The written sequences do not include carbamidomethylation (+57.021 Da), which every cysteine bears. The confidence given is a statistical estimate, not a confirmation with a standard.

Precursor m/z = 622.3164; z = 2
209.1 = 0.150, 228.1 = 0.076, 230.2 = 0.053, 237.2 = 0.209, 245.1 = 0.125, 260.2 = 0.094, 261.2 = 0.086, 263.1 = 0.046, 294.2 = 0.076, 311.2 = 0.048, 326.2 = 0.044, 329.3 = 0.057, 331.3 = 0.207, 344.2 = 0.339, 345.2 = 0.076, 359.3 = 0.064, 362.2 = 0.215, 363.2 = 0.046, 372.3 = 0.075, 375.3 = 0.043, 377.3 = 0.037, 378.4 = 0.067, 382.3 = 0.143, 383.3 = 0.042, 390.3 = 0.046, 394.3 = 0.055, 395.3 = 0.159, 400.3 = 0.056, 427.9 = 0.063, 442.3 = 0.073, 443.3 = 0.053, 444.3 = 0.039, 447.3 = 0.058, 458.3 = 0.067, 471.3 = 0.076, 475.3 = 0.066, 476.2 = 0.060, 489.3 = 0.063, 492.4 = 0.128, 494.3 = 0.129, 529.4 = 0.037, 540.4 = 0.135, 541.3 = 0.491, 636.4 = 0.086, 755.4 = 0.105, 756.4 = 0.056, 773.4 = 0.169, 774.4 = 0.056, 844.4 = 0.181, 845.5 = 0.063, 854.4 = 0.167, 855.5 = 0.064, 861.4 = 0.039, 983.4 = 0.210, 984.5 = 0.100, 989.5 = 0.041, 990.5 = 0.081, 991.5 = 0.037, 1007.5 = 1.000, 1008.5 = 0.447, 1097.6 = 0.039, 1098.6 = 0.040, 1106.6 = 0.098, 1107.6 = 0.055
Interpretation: HVYAHFVENK
Confidence in the match: firm
Mods: none
Elemental formula: C58H82N16O15
Error: +3.0 ppm
Share of listed intensity explained: 53%
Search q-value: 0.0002
Protein: Nicotinate-nucleotide adenylyltransferase (Bd2547, Q6MK64)
Location: 407-416
Peak assignments:
  209.1 a2+
  237.2 b2+
  261.2 y2+
  382.3 b3-H2O+
  383.3 b3-H2O+ M+1
  390.3 y3+
  400.3 b3+
  489.3 y4+
  492.4 b8++
  636.4 y5+
  755.4 b6+
  773.4 y6+
  774.4 y6+ M+1
  844.4 y7+
  845.5 y7+ M+1
  854.4 b7+
  855.5 b7+ M+1
  983.4 b8+
  984.5 b8+ M+1
  989.5 y8-H2O+
  990.5 y8-NH3+
  991.5 y8-NH3+ M+1
  1007.5 y8+
  1008.5 y8+ M+1
  1097.6 b9+
  1106.6 y9+
  1107.6 y9+ M+1

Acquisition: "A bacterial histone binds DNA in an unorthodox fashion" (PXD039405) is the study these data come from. Sample conditions: organism: Bdellovibrio bacteriovorus; material: cells; extract: sucrose gradient top fraction (soluble cytosolic proteins); method: LTQ Orbitrap Velos, CID, 120 min stepped gradient. Digestion of the proteins employed trypsin. Precursor fragmentation: CID. MS2 resolution: low (0.5 m/z tolerance).